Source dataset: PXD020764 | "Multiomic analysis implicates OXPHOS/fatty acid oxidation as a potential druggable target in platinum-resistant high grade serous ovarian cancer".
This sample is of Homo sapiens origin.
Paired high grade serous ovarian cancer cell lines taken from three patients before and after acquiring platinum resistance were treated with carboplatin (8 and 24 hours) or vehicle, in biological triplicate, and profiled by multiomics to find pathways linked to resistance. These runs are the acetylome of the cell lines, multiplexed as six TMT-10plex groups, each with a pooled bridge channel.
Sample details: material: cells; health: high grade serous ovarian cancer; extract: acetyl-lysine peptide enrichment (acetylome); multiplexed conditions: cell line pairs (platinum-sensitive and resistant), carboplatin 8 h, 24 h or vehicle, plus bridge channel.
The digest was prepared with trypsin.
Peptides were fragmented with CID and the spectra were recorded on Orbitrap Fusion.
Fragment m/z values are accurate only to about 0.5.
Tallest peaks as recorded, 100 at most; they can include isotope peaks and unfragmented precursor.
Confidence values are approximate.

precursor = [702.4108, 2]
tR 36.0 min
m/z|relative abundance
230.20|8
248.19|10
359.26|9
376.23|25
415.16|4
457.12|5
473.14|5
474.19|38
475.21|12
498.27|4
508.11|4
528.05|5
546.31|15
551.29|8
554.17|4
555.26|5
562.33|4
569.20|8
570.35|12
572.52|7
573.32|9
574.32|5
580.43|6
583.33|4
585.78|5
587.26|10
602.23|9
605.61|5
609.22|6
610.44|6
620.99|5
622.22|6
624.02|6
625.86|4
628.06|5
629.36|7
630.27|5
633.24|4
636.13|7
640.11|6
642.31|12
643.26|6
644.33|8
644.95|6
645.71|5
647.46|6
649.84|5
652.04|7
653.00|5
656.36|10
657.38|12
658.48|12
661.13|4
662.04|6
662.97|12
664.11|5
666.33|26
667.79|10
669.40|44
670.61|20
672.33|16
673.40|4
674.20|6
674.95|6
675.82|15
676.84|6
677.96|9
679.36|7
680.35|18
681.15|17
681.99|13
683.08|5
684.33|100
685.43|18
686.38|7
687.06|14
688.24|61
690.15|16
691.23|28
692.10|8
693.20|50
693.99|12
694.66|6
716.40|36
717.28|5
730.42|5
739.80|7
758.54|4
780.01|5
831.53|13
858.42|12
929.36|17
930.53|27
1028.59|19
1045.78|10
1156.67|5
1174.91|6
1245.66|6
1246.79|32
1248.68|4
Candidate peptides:
* [+229.1629]-EDVDK[+42.0106]AVK[+229.1629] - 99%
Molecular formula: C56[13C]8H108N12[15N]2O20
Backbone bonds with an ion: 7 of 7
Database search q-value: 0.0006
Precursor neutral mass: 1402.807 Da
Residues whose order the peaks leave open: none
Ion assignments: b1 at 359.26; y1 at 376.23; b2 at 474.19; y3 at 546.31; b3-18 at 555.26; b3 at 573.32; b4 at 688.24; prec-18^2 at 693.20; y4 at 716.40; y4 iso1 at 717.28; y5 at 831.53; b5 at 858.42; b6 at 929.36; y6 at 930.53; b7 at 1028.59